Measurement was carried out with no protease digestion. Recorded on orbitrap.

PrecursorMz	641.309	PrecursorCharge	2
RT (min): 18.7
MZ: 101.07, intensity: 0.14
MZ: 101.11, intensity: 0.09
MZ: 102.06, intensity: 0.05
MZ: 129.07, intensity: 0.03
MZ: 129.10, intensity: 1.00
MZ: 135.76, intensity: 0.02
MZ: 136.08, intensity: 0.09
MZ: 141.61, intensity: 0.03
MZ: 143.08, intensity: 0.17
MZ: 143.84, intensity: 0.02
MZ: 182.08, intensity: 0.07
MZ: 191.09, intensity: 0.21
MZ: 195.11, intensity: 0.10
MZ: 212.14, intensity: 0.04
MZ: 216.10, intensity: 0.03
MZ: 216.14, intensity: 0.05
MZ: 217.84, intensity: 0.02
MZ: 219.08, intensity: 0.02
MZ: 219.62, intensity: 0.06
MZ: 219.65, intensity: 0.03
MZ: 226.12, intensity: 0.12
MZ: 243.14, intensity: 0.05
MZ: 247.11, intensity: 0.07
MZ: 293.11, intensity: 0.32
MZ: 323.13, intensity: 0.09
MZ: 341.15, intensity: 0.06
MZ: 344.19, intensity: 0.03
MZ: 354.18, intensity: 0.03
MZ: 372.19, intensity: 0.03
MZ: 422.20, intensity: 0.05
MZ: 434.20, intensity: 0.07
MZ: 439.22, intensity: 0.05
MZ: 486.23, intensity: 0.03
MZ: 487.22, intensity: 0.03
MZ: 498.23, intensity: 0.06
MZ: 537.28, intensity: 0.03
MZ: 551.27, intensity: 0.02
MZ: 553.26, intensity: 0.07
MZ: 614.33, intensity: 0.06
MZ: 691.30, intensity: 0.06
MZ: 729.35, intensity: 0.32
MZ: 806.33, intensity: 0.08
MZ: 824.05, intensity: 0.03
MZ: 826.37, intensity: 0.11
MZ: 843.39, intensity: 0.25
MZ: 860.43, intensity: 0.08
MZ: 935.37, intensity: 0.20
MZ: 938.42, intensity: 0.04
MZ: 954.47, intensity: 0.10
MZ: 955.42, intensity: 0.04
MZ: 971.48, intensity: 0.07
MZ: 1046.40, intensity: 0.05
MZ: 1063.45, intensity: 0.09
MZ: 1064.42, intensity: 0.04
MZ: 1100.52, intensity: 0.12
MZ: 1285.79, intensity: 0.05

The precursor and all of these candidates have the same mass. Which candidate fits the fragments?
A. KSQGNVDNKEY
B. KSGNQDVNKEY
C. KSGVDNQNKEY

The peptide is KSQGNVDNKEY (A). A count of matched b and y ions gives 12 for A, 9 for B and 9 for C.

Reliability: confident
Assignments: y2-H2O (293.11), b7 (729.35), b8 (843.39), Imm-Q (101.07), b10 (1100.52), b8-NH3 (826.37), b9-NH3 (954.47), a1 (101.11), Imm-Y (136.08), y4 (553.26), b9 (971.48), y1 (182.08), b5-NH3 (498.23), b6 (614.33), b2 (216.14), y3 (439.22), Imm-E (102.06), b8++ (422.20), y8 (938.42), internal NKE (372.19), b3 (344.19), internal NKE-H2O (354.18)